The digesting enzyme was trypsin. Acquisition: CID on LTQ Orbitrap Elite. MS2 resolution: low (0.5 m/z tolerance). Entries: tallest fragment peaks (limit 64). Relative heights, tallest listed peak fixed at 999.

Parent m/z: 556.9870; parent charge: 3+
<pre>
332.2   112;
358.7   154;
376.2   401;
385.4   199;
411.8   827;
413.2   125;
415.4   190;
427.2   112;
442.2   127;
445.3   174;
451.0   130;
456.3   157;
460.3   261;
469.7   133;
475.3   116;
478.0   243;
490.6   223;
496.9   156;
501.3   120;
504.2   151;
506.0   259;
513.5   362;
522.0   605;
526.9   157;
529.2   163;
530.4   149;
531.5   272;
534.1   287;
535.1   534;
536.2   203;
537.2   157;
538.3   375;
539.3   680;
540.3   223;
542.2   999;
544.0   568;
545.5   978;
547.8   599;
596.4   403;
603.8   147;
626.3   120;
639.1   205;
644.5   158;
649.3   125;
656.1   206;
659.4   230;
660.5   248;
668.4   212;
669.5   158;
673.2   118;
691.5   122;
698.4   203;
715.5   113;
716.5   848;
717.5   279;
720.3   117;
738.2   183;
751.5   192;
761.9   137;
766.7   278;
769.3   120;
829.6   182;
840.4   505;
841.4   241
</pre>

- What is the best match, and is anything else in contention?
  HGC[+57.0215]TVLTALGTILK[+57.0215]K
Probability correct: 0.85

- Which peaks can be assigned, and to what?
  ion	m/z
y_6	716.5
b_8	840.4
y_6 isotope	717.5
y_14^2	766.7
b_10^2	506.0
b_8 isotope	841.4
y_5	659.4
b_6	668.4
b_7^2	385.4
y_7^2	415.4
y_13^2	738.2
y_7	829.6
y_3	445.3
b_4	456.3
b_14^2	761.9
y_8^2	451.0
b_7	769.3
y_9^2	501.3
y_2	332.2

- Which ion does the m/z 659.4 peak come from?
  At m/z 659.4 the ion is y_5, which denotes the last 5 residues (TILKK), charge 1+.